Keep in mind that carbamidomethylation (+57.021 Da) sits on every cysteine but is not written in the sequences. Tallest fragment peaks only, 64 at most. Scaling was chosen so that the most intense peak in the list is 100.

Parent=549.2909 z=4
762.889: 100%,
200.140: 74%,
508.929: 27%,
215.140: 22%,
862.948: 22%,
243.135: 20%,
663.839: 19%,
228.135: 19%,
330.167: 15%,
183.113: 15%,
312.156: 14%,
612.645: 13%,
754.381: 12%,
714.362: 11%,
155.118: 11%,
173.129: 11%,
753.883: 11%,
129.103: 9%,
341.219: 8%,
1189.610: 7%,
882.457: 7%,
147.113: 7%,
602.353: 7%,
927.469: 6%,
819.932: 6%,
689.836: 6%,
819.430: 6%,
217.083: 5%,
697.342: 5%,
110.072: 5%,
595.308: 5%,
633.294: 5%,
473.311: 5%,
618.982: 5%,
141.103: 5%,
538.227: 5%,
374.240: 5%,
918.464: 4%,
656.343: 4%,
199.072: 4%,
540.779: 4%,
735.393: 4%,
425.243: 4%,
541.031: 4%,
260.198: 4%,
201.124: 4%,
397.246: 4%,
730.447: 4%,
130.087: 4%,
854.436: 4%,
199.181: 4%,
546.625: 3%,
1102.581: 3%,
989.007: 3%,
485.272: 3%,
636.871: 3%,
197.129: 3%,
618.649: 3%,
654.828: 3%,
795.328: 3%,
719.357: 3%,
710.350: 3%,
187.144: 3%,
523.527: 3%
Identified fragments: 147.113: y1 +K; 260.198: y2 +I; 374.240: y3 +N; 473.311: y4 +V; 602.353: y5 +E; 730.447: y6 +K; 1102.581: y9 +DQE; 1189.610: y10 +S; 595.308: y10++; 663.839: y11++ +H; 714.362: y12++ +T; 762.889: y13++ +P; 508.929: y13+++; 819.430: y14++ +I; 546.625: y14+++; 862.948: y15++ +S; 927.469: y16++ +E; 618.649: y16+++; 656.343: y17+++ +L; 228.135: b2 +NL; 341.219: b3 +L; 129.103: y1-H2O; 130.087: y1-NH3; 485.272: y8-H2O++; 654.828: y11-H2O++; 753.883: y13-H2O++; 754.381: y13-NH3++; 854.436: y15-NH3++; 918.464: y16-H2O++; 200.140: a2; 173.129: int. SI-CO; 183.113: int. SI-H2O; 199.072: int. ES-H2O; 201.124: int. SI; 215.140: int. LE-CO; 217.083: int. ES; 243.135: int. LE; 312.156: int. LES-H2O; 330.167: int. LES; 538.227: int. PTHSD; 110.072: imm(H); 618.982: y16+++ 13C; 819.932: y14++ 13C
Rank 1: NLLESIPTHSDQEKEVNIK (high)
Chemical formula: C94H156N26O34
Intensity explained: 84%
Backbone bonds with an ion: 15 of 18
Source protein: AT-rich interactive domain-containing protein 4B (ARID4B, Q4LE39)
Location: 474-492
Organism: Homo sapiens
Precursor neutral mass: 2193.134 Da

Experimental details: Source organism: Homo sapiens. The digest was prepared with trypsin. How were the ions fragmented? By HCD.